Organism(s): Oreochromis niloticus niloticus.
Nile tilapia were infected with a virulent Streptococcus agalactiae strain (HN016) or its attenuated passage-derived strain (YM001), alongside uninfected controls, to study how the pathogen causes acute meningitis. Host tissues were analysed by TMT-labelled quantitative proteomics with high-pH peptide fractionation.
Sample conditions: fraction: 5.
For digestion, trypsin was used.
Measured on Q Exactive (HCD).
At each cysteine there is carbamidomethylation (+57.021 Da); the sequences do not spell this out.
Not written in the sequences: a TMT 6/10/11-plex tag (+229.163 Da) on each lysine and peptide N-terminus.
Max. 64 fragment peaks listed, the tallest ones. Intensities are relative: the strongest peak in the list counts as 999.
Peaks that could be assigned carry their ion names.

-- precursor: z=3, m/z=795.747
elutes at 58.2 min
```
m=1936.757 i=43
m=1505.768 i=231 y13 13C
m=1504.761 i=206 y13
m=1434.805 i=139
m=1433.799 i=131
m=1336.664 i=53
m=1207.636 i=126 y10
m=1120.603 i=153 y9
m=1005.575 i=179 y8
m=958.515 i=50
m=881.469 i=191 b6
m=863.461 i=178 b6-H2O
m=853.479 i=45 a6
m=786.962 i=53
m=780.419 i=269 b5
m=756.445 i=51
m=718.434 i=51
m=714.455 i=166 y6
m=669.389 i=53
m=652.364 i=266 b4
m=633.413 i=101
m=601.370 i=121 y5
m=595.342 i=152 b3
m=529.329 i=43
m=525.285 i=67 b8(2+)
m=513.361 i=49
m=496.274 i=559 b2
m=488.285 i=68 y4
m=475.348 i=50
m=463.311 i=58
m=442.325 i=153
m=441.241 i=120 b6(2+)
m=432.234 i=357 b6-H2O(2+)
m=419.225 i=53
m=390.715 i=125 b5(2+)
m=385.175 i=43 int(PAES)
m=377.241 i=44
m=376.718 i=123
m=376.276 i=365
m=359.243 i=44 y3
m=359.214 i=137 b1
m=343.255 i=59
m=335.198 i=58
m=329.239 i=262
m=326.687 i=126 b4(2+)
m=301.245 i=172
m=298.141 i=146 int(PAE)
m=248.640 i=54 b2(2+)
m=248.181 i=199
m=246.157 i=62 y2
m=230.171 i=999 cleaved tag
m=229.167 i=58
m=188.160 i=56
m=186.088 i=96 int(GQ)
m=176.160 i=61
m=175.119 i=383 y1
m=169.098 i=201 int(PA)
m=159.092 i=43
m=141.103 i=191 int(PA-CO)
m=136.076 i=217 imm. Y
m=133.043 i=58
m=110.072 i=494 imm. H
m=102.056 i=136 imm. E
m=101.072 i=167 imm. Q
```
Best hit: EHVGQTPAESDYQLLEIAR
How sure: high, 99%
Matched intensity: 72%
Bond coverage: 16 of 18
Taxon: Oreochromis niloticus
Order not shown by the fragments: P7-A8, Y12-Q13